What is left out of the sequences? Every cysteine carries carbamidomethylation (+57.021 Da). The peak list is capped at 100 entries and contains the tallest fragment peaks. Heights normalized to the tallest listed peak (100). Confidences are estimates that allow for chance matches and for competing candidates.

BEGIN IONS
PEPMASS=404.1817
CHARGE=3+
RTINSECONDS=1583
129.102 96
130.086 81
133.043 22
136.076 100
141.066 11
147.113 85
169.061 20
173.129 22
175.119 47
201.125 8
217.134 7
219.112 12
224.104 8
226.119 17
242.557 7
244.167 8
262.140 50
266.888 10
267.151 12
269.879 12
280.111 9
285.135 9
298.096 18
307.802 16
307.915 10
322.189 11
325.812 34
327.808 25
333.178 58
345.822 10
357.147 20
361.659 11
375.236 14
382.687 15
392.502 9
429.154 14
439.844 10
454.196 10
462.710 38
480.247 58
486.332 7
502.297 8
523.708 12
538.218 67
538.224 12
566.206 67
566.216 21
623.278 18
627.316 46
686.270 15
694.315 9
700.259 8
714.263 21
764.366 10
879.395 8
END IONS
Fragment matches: 129.102 (y1-H2O), 147.113 (y1), 130.086 (y1-NH3), 480.247 (y4), 333.178 (y3), 262.140 (y2), 627.316 (y5), 462.710 (y7++), 133.043 (imm(C(cam))), 566.216 (b5-H2O), 714.263 (b6-NH3), 169.061 (b2-NH3), 357.147 (b6-H2O++), 298.096 (internal CH), 382.687 (y6++), 429.154 (b4-H2O), 523.708 (b9-H2O++), 219.112 (internal FA), 454.196 (y7-NH3++), 764.366 (y6), 285.135 (internal HF)
Matches:
1. QGTCHFFAN[Deamidated]K (firm)
Formula: C53H75N15O16S; Calculated monoisotopic mass: 1209.5237 Da; Mass error: -0.3 ppm; From protein: Collagen alpha-4(IV) chain (COL4A4, P53420); Precursor neutral mass: 1209.523 Da; Stretches of unproven order: Q1-T3

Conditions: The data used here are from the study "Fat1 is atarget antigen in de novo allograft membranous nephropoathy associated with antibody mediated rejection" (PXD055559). The sample was taken from Homo sapiens. Sample conditions: material: kidney allograft glomeruli (laser-microdissected, FFPE). The digesting enzyme was trypsin. The instrument was Q Exactive.